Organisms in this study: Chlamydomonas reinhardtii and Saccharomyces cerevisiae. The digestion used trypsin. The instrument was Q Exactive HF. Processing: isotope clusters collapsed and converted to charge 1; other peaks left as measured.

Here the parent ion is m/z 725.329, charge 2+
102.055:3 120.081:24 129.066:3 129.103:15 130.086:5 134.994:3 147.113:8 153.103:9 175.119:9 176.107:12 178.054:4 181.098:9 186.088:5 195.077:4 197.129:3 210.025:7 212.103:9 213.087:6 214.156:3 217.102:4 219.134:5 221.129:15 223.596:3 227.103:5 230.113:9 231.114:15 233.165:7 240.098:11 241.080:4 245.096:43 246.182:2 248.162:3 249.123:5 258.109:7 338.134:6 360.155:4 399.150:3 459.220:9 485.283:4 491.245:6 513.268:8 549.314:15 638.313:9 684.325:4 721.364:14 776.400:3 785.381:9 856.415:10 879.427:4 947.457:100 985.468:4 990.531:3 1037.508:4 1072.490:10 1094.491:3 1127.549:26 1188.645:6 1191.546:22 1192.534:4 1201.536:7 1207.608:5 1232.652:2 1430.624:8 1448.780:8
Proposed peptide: FTESEAFFNETK [0.99]
Mods: none
Formula: C66H92N14O23
Monoisotopic mass: 1448.6460 Da
Intensity explained: 26%
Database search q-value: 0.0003
Protein: Protein TOM71 (TOM71, P38825)
Residues: 462-473
Residues the ladder does not order: F1-T2, N9-E10
Annotation:
ion	m/z
imm(E)	102.06
imm(F)	120.08
y1-H2O	129.10
y1-NH3	130.09
y1	147.11
a2	221.13
b2-H2O	231.11
y2	248.16
b2	249.12
b3-H2O	360.16
y4	491.25
y5	638.31
y6	785.38
y7	856.42
y8	985.47
y9	1072.49
y10	1201.54